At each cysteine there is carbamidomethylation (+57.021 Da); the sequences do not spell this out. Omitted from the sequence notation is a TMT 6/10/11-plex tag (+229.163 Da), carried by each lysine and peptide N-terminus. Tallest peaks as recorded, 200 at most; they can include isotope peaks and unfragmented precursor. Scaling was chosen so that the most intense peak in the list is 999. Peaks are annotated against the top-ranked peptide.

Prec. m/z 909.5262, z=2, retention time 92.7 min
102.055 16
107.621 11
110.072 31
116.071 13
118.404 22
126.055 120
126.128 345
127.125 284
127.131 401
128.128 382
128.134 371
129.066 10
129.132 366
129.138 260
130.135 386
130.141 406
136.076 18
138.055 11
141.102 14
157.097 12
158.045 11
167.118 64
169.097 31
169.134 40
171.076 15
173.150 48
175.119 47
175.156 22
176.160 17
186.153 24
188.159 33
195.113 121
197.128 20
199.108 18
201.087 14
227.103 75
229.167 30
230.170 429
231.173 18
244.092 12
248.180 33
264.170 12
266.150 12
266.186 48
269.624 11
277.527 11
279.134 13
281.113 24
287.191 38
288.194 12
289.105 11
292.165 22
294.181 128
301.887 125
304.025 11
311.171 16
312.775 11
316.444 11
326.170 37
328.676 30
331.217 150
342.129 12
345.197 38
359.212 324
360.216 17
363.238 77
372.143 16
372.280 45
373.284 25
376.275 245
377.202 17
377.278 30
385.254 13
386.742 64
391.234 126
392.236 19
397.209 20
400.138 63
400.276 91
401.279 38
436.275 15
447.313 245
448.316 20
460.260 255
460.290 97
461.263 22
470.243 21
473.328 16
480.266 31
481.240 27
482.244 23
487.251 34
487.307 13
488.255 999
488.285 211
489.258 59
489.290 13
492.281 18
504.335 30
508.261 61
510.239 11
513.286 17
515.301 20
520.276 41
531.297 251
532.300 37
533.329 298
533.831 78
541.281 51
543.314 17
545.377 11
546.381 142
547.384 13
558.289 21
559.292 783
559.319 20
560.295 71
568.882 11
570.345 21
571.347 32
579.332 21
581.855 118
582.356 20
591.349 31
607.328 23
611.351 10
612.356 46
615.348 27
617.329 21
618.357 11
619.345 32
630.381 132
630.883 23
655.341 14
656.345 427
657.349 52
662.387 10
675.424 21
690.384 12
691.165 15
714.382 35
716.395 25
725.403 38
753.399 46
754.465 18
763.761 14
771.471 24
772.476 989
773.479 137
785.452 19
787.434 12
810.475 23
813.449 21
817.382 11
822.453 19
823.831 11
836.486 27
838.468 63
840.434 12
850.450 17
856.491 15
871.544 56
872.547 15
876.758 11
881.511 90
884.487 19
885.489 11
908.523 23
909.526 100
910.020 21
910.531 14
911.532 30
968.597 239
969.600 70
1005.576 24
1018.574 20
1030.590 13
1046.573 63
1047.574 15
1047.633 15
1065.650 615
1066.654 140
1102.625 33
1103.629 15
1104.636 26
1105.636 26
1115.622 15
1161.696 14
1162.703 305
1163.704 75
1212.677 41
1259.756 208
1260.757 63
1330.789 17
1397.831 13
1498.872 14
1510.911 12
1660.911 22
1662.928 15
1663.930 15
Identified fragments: 102.06 [imm. E] | 126.13 [reporter] | 127.13 [reporter] | 127.13 [reporter] | 128.13 [reporter] | 128.13 [reporter] | 129.13 [reporter] | 129.14 [reporter] | 130.14 [reporter] | 130.14 [reporter] | 141.10 [internal AP-CO] | 167.12 [internal PP-CO] | 169.10 [internal AP] | 169.13 [internal PV-CO] | 195.11 [internal PP] | 197.13 [internal PV] | 199.11 [internal PE-CO] | 201.09 [internal EA] | 227.10 [internal PE] | 230.17 [intact tag] | 231.17 [intact tag isotope] | 266.15 [internal APP] | 292.17 [internal PPP] | 294.18 [internal PPV] | 326.17 [internal VPE] | 331.22 [a1] | 359.21 [b1] | 360.22 [b1 isotope] | 376.28 [y1] | 377.28 [y1 isotope] | 391.23 [internal PPPV] | 392.24 [internal PPPV isotope] | 397.21 [internal PEVA] | 436.28 [y6++] | 447.31 [y2] | 448.32 [y2 isotope] | 460.26 [a2] | 461.26 [a2 isotope] | 470.24 [b2-H2O] | 488.26 [b2] | 488.29 [internal PPPPV] | 489.26 [b2 isotope] | 489.29 [internal PPPPV isotope] | 520.28 [internal PPVPE] | 531.30 [a3] | 532.30 [a3 isotope] | 533.33 [y8++] | 533.83 [y8++ isotope] | 541.28 [b3-H2O] | 546.38 [y3] | 547.38 [y3 isotope] | 559.29 [b3] | 560.30 [b3 isotope] | 581.86 [y9++] | 582.36 [y9++ isotope] | 617.33 [internal PPPVPE] | 619.35 [internal PPVPEV] | 630.38 [y10++] | 630.88 [y10++ isotope] | 656.35 [b4] | 657.35 [b4 isotope] | 675.42 [y4] | 725.40 [a5] | 753.40 [b5] | 754.47 [y5-H2O] | 772.48 [y5] | 773.48 [y5 isotope] | 822.45 [a6] | 850.45 [b6] | 871.54 [y6] | 872.55 [y6 isotope] | 909.53 [precursor++] | 910.02 [precursor++ isotope] | 968.60 [y7] | 969.60 [y7 isotope] | 1018.57 [a8] | 1046.57 [b8] | 1047.57 [b8 isotope] | 1047.63 [y8-H2O] | 1065.65 [y8] | 1066.65 [y8 isotope] | 1162.70 [y9] | 1163.70 [y9 isotope] | 1259.76 [y10] | 1260.76 [y10 isotope] | 1330.79 [y11]
Putative peptide: EEAPPPPVPEVAK (confidence 0.99)
Modified residues: only the fixed ones | Precursor mass error: +2.1 ppm | Species: Mus musculus

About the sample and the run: The biological material was derived from Mus musculus. Conditions of this sample: material: heart; mixed conditions: sexes and strains or genotypes in one TMT set; fraction: 3. Digestion protease: trypsin. The spectra come from Q Exactive HF, and fragmentation was by HCD.